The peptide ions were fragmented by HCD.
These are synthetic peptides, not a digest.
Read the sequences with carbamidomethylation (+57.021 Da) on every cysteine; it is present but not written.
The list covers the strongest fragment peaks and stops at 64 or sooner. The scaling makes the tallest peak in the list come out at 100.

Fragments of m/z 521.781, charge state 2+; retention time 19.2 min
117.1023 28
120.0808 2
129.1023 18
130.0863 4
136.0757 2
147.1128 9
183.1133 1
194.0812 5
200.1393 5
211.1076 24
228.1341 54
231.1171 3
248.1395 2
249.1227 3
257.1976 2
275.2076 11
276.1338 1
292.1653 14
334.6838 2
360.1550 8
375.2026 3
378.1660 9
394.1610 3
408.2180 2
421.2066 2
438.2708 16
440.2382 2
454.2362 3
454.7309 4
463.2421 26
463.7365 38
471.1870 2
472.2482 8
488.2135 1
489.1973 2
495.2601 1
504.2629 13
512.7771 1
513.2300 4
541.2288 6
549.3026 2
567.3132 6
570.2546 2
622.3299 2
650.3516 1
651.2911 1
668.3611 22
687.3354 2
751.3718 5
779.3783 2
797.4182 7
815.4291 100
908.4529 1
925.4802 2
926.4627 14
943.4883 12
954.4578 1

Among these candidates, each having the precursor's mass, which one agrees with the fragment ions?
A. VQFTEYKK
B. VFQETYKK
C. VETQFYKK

A fits best. Number of matched b and y ions: 12 for A, 8 for B and 5 for C.

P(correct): 0.99
Peak annotations: 815.4291 = y_6, 228.1341 = b_2, 463.7365 = y_7-NH3++, 463.2421 = y_7-H2O++, 211.1076 = b_2-NH3, 668.3611 = y_5, 129.1023 = y_1-H2O, 438.2708 = y_3, 292.1653 = internal YK, 926.4627 = y_7-NH3, 943.4883 = y_7, 275.2076 = y_2, 147.1128 = y_1, 378.1660 = internal FTE, 472.2482 = y_7++, 360.1550 = internal FTE-H2O, 797.4182 = y_6-H2O, 567.3132 = y_4, 541.2288 = internal FTEY, 200.1393 = a_2, 130.0863 = y_1-NH3, 375.2026 = b_3, 394.1610 = internal TEY, 249.1227 = internal FT, 925.4802 = y_7-H2O, 549.3026 = y_4-H2O, 257.1976 = y_2-H2O, 136.0757 = Imm-Y, 421.2066 = internal EYK, 248.1395 = internal QF-CO, 120.0808 = Imm-F, 408.2180 = y_6++, 334.6838 = y_5++, 276.1338 = internal QF, 512.7771 = p-H2O++, 650.3516 = y_5-H2O